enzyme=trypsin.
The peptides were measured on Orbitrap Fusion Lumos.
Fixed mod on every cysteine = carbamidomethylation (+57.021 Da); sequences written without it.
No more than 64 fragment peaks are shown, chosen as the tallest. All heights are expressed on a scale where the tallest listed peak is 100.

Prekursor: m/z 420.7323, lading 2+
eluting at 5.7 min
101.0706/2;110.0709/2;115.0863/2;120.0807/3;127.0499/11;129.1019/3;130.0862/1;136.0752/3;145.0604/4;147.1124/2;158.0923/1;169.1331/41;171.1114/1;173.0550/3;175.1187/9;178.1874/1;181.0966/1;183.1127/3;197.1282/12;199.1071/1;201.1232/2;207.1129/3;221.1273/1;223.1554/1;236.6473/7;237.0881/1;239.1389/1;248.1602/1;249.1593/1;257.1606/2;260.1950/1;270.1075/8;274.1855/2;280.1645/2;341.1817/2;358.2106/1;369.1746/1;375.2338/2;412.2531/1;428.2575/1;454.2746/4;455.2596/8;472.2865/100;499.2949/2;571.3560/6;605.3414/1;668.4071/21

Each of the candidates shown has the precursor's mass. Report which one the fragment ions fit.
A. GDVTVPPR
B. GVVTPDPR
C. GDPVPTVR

C: GDPVPTVR. Totals of matched b and y ions: 3 for A, 2 for B and 10 for C.

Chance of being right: 0.99
Fragment annotation:
145.0604 → a2
158.0923 → y1-NH3
169.1331 → internal-PV-CO
171.1114 → internal-PT-CO
173.0550 → b2
175.1187 → y1
181.0966 → internal-PT-H2O
183.1127 → internal-TV-H2O
197.1282 → internal-PV
199.1071 → internal-PT
201.1232 → internal-TV
236.6473 → y4(2+)
257.1606 → y2-NH3
270.1075 → b3
274.1855 → y2
341.1817 → a4
358.2106 → y3-NH3
369.1746 → b4
375.2338 → y3
454.2746 → y4-H2O
455.2596 → y4-NH3
472.2865 → y4
571.3560 → y5
668.4071 → y6